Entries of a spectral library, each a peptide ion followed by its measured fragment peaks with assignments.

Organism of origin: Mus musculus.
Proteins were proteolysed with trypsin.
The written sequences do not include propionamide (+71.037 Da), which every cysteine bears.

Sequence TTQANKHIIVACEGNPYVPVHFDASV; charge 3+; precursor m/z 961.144
203.102;12 b2
205.118;8 y2
218.096;5 internal AC-CO
233.128;12 internal PY-CO
246.090;10 internal AC
261.123;25 internal PY
270.108;5
304.096;7 internal CE
334.185;10 internal PVH
360.191;12 internal PYV
361.118;7 internal CEG
447.743;11 b8++
448.238;10
475.161;11 internal CEGN
481.255;7 internal PVHF
490.783;5
504.283;10 b9++
540.311;4
546.199;6
553.822;8 b10++
589.342;7 b11++
589.836;9
596.280;12 internal PVHFD
615.808;14 y11++
645.265;5
667.318;20 internal PVHFDA
675.308;28 y6
676.855;5
693.373;8 internal PYVPVH
741.374;5
754.352;15
763.383;10 b7-H2O
764.368;10 b7-NH3
769.880;7
803.901;5
812.909;4
826.413;19 b15++
826.908;29 b15++ 13C
840.434;6
853.418;9 y8-H2O
871.428;100 y8
894.478;12 b8
895.463;11
955.456;6
956.962;6
970.499;23 y9
1006.492;6
1007.561;12 b9
1008.551;12
1009.533;4
1026.495;8
1106.630;13 b10
1107.623;18
1113.530;5
1133.556;9 y10
1177.676;11 b11
1178.657;13
1230.613;65 y11
1344.648;5 y12
1401.691;6
1402.683;8
1651.819;7 b15
1652.820;15
1705.734;5
Reliability: firm

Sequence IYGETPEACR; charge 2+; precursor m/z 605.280
84.081;14
86.097;90 L/I immonium
104.017;16
106.032;15
110.071;17
129.102;42
133.059;7
136.076;99 Y immonium
144.829;6
147.058;7
160.042;31
166.888;7
173.080;9
174.058;20
175.119;17 y1
183.114;7
192.069;95
206.030;10
221.090;7 internal YG
223.156;17
224.041;22
244.090;8
249.159;100 a2
251.150;8
252.155;9
267.392;7
270.110;10
276.070;13
277.154;30 b2
279.083;14
322.183;15
323.649;8 y5++
350.130;8 internal YGE
366.236;8
381.098;50
420.199;9 y3
433.169;16
471.040;9
588.305;9
636.487;8
646.293;59 y5
747.335;20 y6
826.434;24
911.369;7
933.408;74 y8
1096.464;17 y9
Reliability: firm

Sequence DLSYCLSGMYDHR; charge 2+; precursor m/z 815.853
129.102;14
136.076;36 Y immonium
147.058;37
163.365;7
164.057;8
175.119;19 y1
183.113;18
192.068;100
194.064;12
201.123;45 a2
208.590;18
223.108;12
224.040;38
229.118;39 b2
260.141;12
290.490;10
294.167;10 y2-H2O
298.139;32 b3-H2O
312.178;86 y2
316.149;26 b3
351.210;8
416.181;13
506.450;9
572.308;8
778.328;21 y6
865.368;53 y7
866.359;19
978.444;40 y8
979.460;13
1152.484;29 y9
Reliability: firm